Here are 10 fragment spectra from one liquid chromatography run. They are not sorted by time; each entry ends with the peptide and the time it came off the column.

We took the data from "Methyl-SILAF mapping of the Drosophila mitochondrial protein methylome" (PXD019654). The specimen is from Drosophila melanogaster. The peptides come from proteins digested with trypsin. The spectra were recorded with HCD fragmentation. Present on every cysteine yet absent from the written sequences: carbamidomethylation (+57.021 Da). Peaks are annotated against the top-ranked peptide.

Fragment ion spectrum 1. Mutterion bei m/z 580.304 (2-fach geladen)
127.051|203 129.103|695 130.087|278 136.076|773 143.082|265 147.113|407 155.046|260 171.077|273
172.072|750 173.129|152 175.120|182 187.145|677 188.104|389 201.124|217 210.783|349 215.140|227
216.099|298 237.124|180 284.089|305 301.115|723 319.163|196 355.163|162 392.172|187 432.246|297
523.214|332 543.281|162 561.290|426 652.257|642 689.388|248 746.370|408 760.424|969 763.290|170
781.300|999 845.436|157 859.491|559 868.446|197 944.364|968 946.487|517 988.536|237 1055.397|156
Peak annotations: 147.113 y1+; 319.163 y3+; 432.246 y4+; 561.290 y5+; 689.388 y6+; 760.424 y7+; 859.491 y8+; 988.536 y9+; 172.072 b2+; 301.115 b3+; 129.103 y1-H2O+; 130.087 y1-NH3+; 543.281 y5-H2O+; 155.046 b2-NH3+; 284.089 b3-NH3+
Peptide candidates:
  GNEVAKELGDK | high
Apparently also in the isolation window: NTYEEMCGR (2+, m/z 580.23): 175.120 y1+; 216.099 b2+; 392.172 y3+; 523.214 y4+; 652.257 y5+; 781.300 y6+; 944.364 y7+
RT (min): 56.4

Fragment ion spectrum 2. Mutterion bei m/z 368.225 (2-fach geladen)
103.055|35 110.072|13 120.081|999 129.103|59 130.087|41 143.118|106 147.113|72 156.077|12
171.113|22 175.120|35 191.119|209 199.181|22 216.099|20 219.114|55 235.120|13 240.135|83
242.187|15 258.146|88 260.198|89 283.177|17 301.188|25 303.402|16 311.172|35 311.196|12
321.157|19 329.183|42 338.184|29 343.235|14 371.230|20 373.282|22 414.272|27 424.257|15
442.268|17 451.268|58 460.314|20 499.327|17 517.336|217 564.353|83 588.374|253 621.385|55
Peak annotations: 147.113 y1+; 260.198 y2+; 373.282 y3+; 460.314 y4+; 517.336 y5+; 588.374 y6+; 219.114 b2+; 129.103 y1-H2O+; 130.087 y1-NH3+; 242.187 y2-H2O+; 499.327 y5-H2O+; 191.119 a2+; 216.099 AGS internal; 240.135 GSL-H2O internal; 258.146 GSL internal; 329.183 AGSL internal; 371.230 GSLL internal; 120.081 immonium F
Peptide candidates:
  FAGSLLK | high
RT (min): 76.6

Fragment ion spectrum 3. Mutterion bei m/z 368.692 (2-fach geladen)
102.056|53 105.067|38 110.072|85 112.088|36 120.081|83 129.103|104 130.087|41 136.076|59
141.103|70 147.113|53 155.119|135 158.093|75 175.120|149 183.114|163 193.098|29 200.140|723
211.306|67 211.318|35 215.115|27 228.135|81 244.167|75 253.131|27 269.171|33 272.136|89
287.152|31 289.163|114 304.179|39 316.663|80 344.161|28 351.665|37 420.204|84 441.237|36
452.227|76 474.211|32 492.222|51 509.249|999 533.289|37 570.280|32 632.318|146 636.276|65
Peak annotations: 175.120 y1+; 289.163 y3+; 452.227 y4+; 509.249 y5+; 228.135 b2+; 158.093 y1-NH3+; 215.115 y2-NH3+; 272.136 y3-NH3+; 492.222 y5-NH3+; 200.140 a2+; 112.088 immonium R-NH3; 136.076 immonium Y
Peptide candidates:
  NIGYGGR | high
RT (min): 50.1

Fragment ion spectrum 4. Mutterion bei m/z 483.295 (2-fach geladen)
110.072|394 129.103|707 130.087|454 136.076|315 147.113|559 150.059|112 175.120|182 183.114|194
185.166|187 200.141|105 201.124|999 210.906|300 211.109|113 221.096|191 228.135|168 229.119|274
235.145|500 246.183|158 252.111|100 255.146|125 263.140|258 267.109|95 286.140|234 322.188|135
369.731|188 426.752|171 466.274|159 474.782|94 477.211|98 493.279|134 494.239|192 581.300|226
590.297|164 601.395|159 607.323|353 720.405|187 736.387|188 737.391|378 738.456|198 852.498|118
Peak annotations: 147.113 y1+; 246.183 y2+; 601.395 y5+; 738.456 y6+; 369.731 y6++; 852.498 y7+; 426.752 y7++; 228.135 b2+; 494.239 b4+; 607.323 b5+; 720.405 b6+; 129.103 y1-H2O+; 130.087 y1-NH3+; 211.109 b2-NH3+; 477.211 b4-NH3+; 590.297 b5-NH3+; 200.141 a2+; 474.782 precursor-NH3++; 493.279 HELL internal; 110.072 immonium H
Peptide candidates:
  INHELLVK | high
RT (min): 61.1

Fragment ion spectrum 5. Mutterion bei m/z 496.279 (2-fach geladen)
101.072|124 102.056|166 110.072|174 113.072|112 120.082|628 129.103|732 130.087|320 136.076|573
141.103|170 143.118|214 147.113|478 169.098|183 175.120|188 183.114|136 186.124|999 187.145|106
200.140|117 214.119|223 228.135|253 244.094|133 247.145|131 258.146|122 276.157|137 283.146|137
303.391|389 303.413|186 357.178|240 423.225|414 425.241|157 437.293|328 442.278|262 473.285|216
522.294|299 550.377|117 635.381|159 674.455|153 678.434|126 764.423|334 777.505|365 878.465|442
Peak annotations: 147.113 y1+; 276.157 y2+; 423.225 y3+; 522.294 y4+; 635.381 y5+; 764.423 y6+; 878.465 y7+; 228.135 b2+; 357.178 b3+; 129.103 y1-H2O+; 130.087 y1-NH3+; 258.146 y2-H2O+; 200.140 a2+; 102.056 immonium E; 120.082 immonium F
Peptide candidates:
  INEIVFEK | high
RT (min): 83.9

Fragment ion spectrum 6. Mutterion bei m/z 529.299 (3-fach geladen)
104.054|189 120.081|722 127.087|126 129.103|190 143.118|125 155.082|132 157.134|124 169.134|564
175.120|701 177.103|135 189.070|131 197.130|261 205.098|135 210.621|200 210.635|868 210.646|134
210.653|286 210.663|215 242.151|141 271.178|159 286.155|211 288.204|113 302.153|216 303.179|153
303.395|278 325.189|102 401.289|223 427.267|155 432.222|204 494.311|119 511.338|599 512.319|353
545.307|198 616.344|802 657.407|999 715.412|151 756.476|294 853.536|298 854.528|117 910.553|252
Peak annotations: 175.120 y1+; 303.179 y3+; 432.222 y4+; 545.307 y5+; 616.344 y6+; 715.412 y7+; 189.070 b2+; 302.153 b3+; 286.155 y3-NH3+; 242.151 GLA internal; 104.054 immonium M
Peptide candidates:
  MGLIGLANTVAIEGAR | high
RT (min): 128.3

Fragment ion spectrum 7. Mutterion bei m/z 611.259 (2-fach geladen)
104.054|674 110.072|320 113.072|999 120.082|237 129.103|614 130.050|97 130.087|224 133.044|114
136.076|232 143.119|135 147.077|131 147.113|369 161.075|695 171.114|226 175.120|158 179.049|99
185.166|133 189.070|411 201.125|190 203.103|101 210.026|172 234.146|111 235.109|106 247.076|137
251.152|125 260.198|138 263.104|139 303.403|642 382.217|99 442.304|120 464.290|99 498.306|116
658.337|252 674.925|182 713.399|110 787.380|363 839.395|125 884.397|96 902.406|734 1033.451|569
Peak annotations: 147.113 y1+; 260.198 y2+; 498.306 y4+; 658.337 y5+; 787.380 y6+; 902.406 y7+; 1033.451 y8+; 189.070 b2+; 129.103 y1-H2O+; 130.087 y1-NH3+; 884.397 y7-H2O+; 161.075 a2+; 247.076 MD internal; 251.152 HL internal; 104.054 immonium M; 110.072 immonium H; 133.044 immonium C(cam)
Peptide candidates:
  GMMDECTHLK | high
RT (min): 63.8

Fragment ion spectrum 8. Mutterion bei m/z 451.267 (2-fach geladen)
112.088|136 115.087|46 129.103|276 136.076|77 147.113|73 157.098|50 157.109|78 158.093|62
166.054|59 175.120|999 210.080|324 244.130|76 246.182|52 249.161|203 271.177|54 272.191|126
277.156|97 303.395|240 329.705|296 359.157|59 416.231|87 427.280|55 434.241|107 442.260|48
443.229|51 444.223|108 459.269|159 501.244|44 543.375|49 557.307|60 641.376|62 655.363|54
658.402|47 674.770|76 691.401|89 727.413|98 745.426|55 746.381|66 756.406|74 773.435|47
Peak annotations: 175.120 y1+; 543.375 y4+; 272.191 y4++; 658.402 y5+; 329.705 y5++; 773.435 y6+; 244.130 b2+; 359.157 b3+; 727.413 b6+; 157.109 y1-H2O+; 158.093 y1-NH3+; 427.280 y3-NH3+; 641.376 y5-NH3+; 756.406 y6-NH3+; 277.156 b5-H2O++; 442.260 precursor-H2O++; 112.088 immonium R-NH3
Peptide candidates:
  KDDVLRR | fairly high
RT (min): 36.1

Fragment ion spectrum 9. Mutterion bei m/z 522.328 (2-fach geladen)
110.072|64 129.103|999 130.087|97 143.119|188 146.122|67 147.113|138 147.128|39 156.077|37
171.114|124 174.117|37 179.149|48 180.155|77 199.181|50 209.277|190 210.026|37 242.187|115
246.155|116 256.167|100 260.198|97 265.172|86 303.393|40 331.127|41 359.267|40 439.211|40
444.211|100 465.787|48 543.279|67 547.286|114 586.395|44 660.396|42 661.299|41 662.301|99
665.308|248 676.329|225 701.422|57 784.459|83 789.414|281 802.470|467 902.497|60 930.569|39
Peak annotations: 147.113 y1+; 260.198 y2+; 359.267 y3+; 586.395 y5+; 701.422 y6+; 802.470 y7+; 930.569 y8+; 465.787 y8++; 242.187 b2+; 784.459 b7+; 129.103 y1-H2O+; 130.087 y1-NH3+; 331.127 TDN internal; 444.211 TDNL internal
Peptide candidates:
  LKTDNLVLK | high
Apparently also in the isolation window: AAILESEGVR (2+, m/z 522.79): 256.167 b3+; 547.286 y5+; 676.329 y6+; 789.414 y7+; 902.497 y8+
RT (min): 69.7

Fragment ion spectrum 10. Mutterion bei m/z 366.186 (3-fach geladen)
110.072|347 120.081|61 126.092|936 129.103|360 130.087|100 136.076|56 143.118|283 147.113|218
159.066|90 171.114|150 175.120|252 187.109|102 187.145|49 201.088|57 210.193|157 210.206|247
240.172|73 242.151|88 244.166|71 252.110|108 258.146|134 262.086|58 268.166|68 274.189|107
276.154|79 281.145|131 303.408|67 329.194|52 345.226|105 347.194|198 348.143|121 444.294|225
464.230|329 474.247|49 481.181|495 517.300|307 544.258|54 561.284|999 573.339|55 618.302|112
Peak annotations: 147.113 y1+; 276.154 y2+; 347.194 y3+; 517.300 y5+; 252.110 b2+; 481.181 b4+; 129.103 y1-H2O+; 130.087 y1-NH3+; 258.146 y2-H2O+; 348.143 b3-H2O+; 242.151 GLA internal; 110.072 immonium H
Peptide candidates:
  HNNDVGLAEK | high
RT (min): 44.7